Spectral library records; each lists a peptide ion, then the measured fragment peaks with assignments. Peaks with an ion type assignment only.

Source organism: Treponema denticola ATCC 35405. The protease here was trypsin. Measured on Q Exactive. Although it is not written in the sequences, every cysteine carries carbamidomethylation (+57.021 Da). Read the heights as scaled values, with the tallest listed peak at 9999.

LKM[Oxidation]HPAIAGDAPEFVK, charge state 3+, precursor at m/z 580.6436
(120.081, 4030) (F immonium), (129.102, 9999) (y1-H2O), (130.086, 2868) (y1-NH3), (147.113, 4845) (y1)
(242.187, 952) (b2), (244.093, 2838) (AGD internal), (246.181, 2007) (y2), (282.181, 1599) (PAI internal)
(298.139, 1025) (APE internal), (310.176, 1434) (y5 2+), (312.170, 1196) (b5 2+), (347.689, 5518) (b6 2+)
(374.171, 6642) (PEF internal), (393.249, 3923) (y3), (453.188, 999) (M[Oxidation]HPA internal), (462.285, 1701) (b4-CH4SO)
(473.240, 1746) (PEFV internal), (498.286, 1877) (a4), (522.293, 1015) (y4), (526.280, 4376) (b4)
(619.345, 7495) (y5), (630.372, 1705) (b6-CH4SO), (690.381, 4892) (y6), (694.370, 2742) (b6)
(805.408, 931) (y7), (862.429, 3359) (y8), (933.467, 3582) (y9), (1046.557, 1066) (y10)
(1214.644, 1001) (y12)
P(correct): 99%

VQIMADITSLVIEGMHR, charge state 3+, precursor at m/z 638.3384
(158.092, 411) (y1-NH3), (173.128, 400) (SL-CO internal), (175.090, 588) (MA-CO internal), (175.119, 4030) (y1)
(183.113, 401) (SL-H2O internal), (185.164, 631) (LV-CO internal), (197.128, 903) (IT-H2O internal), (200.139, 760) (a2)
(201.123, 1975) (SL internal), (203.085, 616) (MA internal), (211.108, 3610) (b2-NH3), (213.160, 472) (LV internal)
(214.155, 817) (QI-CO internal), (215.139, 798) (IT internal), (217.137, 3220) (IM-CO internal), (228.134, 9999) (b2)
(229.118, 520) (DI internal), (242.151, 444) (QI internal), (245.131, 2036) (IM internal), (284.160, 1020) (ITS-H2O internal)
(295.151, 867) (y2-NH3), (300.155, 915) (ADI internal), (300.191, 381) (SLV internal), (302.173, 486) (ITS internal)
(316.168, 457) (IMA internal), (318.111, 4543) (MAD internal), (330.164, 442) (DIT internal), (341.218, 1444) (b3)
(431.195, 1961) (IMAD internal), (443.217, 512) (y3), (483.214, 613) (y4-NH3), (500.239, 5175) (y4)
(611.266, 437) (y5-H2O), (629.281, 4123) (y5), (658.323, 882) (b6), (725.338, 428) (y6-NH3)
(742.365, 6943) (y6), (824.401, 575) (y7-NH3), (841.434, 5488) (y7), (954.518, 2081) (y8)
(1041.550, 3574) (y9), (1142.598, 4714) (y10), (1255.689, 856) (y11), (1370.708, 776) (y12)
(1441.738, 1132) (y13)
P(correct): 99%

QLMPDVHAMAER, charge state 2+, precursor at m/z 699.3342
(158.093, 410) (y1-NH3), (175.119, 3601) (y1), (185.092, 579) (PD-CO internal), (209.104, 835) (HA internal)
(213.087, 3264) (PD internal), (214.155, 6728) (a2), (224.139, 4101) (b2-H2O), (225.123, 1260) (b2-NH3)
(237.135, 920) (VH internal), (242.150, 5629) (b2), (308.171, 612) (VHA internal), (312.155, 938) (PDV internal)
(344.127, 691) (MPD internal), (355.179, 742) (b3-H2O), (356.163, 734) (b3-NH3), (357.671, 2101) (y6 2+)
(373.191, 1765) (b3), (375.201, 849) (y3), (407.203, 1119) (y7 2+), (449.214, 1029) (PDVH internal)
(464.721, 376) (y8 2+), (506.240, 1625) (y4), (513.246, 2115) (y9 2+), (520.251, 1315) (PDVHA internal)
(577.276, 4465) (y5), (651.292, 837) (PDVHAM internal), (697.310, 584) (y6-NH3), (714.334, 4177) (y6)
(813.403, 5502) (y7), (928.431, 1440) (y8), (1008.454, 550) (y9-NH3), (1025.483, 9999) (y9)
(1156.524, 2261) (y10)
P(correct): 99%